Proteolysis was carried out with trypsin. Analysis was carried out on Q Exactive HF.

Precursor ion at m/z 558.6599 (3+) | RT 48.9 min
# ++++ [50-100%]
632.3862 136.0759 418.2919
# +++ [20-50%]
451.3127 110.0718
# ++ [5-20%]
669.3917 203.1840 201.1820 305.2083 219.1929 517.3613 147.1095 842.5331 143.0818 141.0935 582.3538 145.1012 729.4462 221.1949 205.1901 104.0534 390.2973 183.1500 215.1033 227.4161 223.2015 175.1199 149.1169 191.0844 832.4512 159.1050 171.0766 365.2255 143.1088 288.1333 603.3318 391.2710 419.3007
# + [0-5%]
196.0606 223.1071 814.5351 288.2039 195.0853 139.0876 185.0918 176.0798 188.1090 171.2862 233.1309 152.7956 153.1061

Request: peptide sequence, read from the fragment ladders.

Neutral precursor mass: 1672.958 Da, from m/z 558.6599 at charge 3+.

Reading from the C-terminal end, the y series starts at water plus a proton (19.018):
y1 451.3127: +432.2949 = K(+304.21)
y2 582.3538: +131.0411 = M
y3 669.3917: +87.0379 = S
y4 832.4512: +163.0595 = Y
MH+ - last y ion: 841.51 = a stretch that the mass alone does not identify

The b series goes from the N-terminus, and its starting value is a proton (1.007):
b1 418.2919: +417.2846 = L/I with the terminal +304.21
b2 517.3613: +99.0694 = V
b3 632.3862: +115.0249 = D
b4 729.4462: +97.0600 = P
b5 842.5331: +113.0869 = L/I

The matched sequence, [+304.2054]-LVDPLYSMK[+304.2054], has a theoretical mass of 1672.968 Da. These steps cannot tell L from I.

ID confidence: 99%
Peak identities:
104.0534	imm M
136.0759	imm Y
215.1033	internal-VD
305.2083	intact tag
390.2973	a1
418.2919	b1
451.3127	y1
517.3613	b2
582.3538	y2
632.3862	b3
669.3917	y3
729.4462	b4
832.4512	y4
842.5331	b5